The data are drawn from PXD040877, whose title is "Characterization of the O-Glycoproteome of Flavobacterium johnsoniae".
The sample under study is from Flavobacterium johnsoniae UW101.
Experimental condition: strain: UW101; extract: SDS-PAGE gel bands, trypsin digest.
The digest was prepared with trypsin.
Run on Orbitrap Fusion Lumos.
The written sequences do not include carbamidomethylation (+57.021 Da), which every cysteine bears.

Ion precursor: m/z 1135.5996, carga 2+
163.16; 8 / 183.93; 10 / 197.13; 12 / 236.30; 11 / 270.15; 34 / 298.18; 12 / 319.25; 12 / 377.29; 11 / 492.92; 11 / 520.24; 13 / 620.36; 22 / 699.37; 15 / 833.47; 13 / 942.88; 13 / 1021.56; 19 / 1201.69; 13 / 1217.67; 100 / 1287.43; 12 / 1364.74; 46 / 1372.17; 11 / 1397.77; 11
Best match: TSVLGSFDVFPVTSGGVTTLTGK
Certainty: 0.60
Peak annotations: int. PV = 197.13, b3-H2O = 270.15, int. PVT = 298.18, y6 = 620.36, y9 = 833.47, y11 = 1021.56, y13 = 1217.67, y14 = 1364.74